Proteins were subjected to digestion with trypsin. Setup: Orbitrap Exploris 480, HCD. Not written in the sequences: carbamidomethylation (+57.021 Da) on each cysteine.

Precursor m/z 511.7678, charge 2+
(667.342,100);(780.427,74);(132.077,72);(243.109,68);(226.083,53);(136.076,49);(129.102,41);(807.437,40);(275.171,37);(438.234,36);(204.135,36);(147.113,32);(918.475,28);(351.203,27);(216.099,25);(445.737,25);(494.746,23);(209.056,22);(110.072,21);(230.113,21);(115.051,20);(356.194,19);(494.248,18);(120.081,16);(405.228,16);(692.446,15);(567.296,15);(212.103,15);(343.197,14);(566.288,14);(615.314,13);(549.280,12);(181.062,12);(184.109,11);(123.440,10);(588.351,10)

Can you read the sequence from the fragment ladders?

Precursor: m/z 511.7678; charge: 2+; neutral mass: 1021.521 Da.

y ladder as read from the C-terminus, with water plus a proton (19.018) as the base:
y1 147.113: +128.095 = K
y2 204.135: +57.022 = G
y3 275.171: +71.036 = A
y4 438.234: +163.063 = Y
y5 566.288: +128.054 = Q
y6 667.342: +101.054 = T
y7 780.427: +113.085 = L/I
Delta (MH+ - last y): 242.10 = possibly N + Q

b-ion series, N-terminus onward, starting at 1.007 (a proton):
b2 243.109: +242.102 = possibly N + Q
b3 356.194: +113.085 = L/I

That gives <gap 242.102>LTQYAGK; these steps do not settle the rest. Read L as L or I.

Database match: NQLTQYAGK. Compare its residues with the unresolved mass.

242.102 = NQ (calculated 242.102)
The peptide's calculated mass is 1021.519 Da.

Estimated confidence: firm, 99%
Annotation:
mz,ion
147.11,y1
204.14,y2
275.17,y3
438.23,y4
566.29,y5
667.34,y6
780.43,y7
243.11,b2
356.19,b3
129.10,y1-H2O
445.74,y8-H2O++
226.08,b2-NH3
212.10,int(TQ-H2O)
230.11,int(TQ)
343.20,int(QLT)
136.08,immonium Y